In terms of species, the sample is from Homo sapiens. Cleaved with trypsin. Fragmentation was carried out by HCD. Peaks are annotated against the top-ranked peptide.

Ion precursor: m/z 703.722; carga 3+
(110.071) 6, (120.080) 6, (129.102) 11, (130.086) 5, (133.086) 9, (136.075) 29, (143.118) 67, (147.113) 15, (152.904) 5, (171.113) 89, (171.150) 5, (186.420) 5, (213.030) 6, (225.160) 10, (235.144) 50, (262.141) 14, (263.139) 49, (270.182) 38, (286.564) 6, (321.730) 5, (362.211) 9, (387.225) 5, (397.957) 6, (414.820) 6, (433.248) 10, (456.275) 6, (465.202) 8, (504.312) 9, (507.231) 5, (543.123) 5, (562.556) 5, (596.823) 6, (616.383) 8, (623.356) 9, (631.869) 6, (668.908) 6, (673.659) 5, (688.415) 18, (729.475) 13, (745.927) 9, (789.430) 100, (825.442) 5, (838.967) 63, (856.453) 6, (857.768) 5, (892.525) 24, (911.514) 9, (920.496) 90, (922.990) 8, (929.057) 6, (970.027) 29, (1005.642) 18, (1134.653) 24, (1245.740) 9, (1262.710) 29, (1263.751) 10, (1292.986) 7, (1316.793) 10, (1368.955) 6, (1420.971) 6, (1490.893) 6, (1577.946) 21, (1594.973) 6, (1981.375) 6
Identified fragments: 147.113 -> y1, 262.141 -> y2, 616.383 -> y5, 892.525 -> y7, 1134.653 -> y9, 1262.710 -> y10, 631.869 -> y10^2, 745.927 -> y12^2, 789.430 -> y13^2, 838.967 -> y14^2, 920.496 -> y15^2, 970.027 -> y16^2, 171.113 -> b2, 270.182 -> b3, 433.248 -> b4, 825.442 -> b14^2, 129.102 -> y1-H2O, 130.086 -> y1-NH3, 623.356 -> y10-NH3^2, 143.118 -> a2, 235.144 -> internal VY-CO, 263.139 -> internal VY, 465.202 -> internal YVSD, 136.075 -> immonium Y
Peptide candidates:
#1 AVVYVSDIQELYIRVVDK | secure, 99%
Elemental formula: C97H157N23O29; Theoretical neutral mass: 2108.1518 Da; Protein match: Nuclear pore membrane glycoprotein 210 (NUP210, Q8TEM1); Protein positions: 971-988; Protein's organism: Homo sapiens; Residues whose order the peaks leave open: A1-V2, D7-I8, E10-L11, Y12-I13